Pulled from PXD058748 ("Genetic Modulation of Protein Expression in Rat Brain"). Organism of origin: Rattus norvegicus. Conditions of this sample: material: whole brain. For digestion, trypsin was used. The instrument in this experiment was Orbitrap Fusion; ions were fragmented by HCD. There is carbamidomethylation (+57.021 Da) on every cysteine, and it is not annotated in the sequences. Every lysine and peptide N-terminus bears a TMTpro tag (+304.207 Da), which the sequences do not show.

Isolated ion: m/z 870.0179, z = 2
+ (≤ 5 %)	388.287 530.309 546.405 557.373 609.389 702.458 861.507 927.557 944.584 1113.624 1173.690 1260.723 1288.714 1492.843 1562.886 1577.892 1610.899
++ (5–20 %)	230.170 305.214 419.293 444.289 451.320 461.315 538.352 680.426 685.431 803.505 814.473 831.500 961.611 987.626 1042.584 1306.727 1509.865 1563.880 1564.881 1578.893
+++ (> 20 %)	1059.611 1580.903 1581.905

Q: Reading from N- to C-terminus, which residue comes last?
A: Residue: lysine (K).

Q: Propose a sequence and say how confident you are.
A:
#1 RLQELDAASK | high

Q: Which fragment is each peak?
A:
- 305.214: cleaved tag
- 451.320: y1
- 461.315: b1
- 530.309: b6^2
- 538.352: y2
- 546.405: a2
- 557.373: b2-17
- 609.389: y3
- 680.426: y4
- 685.431: b3-17
- 702.458: b3
- 803.505: a4
- 814.473: b4-17
- 831.500: b4
- 861.507: parent-17^2
- 927.557: b5-17
- 944.584: b5
- 1042.584: b6-17
- 1059.611: b6
- 1113.624: b7-17
- 1260.723: a9
- 1288.714: b9